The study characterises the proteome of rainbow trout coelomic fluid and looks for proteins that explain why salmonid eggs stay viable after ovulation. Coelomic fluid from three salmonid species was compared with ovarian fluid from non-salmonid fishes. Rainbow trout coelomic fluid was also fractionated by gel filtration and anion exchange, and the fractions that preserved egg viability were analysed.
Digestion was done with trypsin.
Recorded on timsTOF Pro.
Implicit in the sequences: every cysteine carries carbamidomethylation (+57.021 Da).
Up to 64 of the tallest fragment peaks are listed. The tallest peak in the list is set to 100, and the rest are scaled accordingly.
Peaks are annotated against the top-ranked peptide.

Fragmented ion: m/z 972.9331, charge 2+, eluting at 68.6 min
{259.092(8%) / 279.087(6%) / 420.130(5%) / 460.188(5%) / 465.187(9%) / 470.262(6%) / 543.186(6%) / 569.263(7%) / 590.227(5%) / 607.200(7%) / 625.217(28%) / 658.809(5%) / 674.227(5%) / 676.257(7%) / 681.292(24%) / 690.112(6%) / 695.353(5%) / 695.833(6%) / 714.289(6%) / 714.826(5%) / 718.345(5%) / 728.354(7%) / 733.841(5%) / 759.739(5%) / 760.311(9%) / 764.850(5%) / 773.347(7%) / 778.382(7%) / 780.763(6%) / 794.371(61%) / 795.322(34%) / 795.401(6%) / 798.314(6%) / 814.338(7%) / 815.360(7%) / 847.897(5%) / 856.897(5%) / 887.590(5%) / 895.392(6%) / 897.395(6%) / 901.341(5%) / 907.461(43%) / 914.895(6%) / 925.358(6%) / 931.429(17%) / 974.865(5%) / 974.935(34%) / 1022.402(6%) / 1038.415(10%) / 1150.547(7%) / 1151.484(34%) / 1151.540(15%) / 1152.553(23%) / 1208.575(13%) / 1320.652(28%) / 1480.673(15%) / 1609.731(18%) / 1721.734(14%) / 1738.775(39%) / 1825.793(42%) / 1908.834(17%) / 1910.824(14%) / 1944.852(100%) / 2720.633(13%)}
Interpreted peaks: y4 = 465.187; y5 +C = 625.217; y7 +GL = 795.322; y9 +NE = 1038.415; y10 +L = 1151.484; b5 = 681.292; b6 +I = 794.371; b7 +L = 907.461; b9 +NE = 1150.547; b11 +GL = 1320.652; b12 +C = 1480.673; b13 +E = 1609.731; b14 +E = 1738.775; b15 +S = 1825.793; y5-H2O = 607.200; b14-NH3 = 1721.734; precursor = 1944.852; internal EE = 259.092; internal EGLC = 460.188; internal EILN = 470.262
Sequences that fit:
1. KM[+15.9949]EFEILNEGLCEEST - secure
Mods: oxidation on M2 | Calculated monoisotopic mass: 1943.8492 Da | Share of listed intensity explained: 60% | Residues whose order the peaks leave open: K1-E5, N8-E9, G10-L11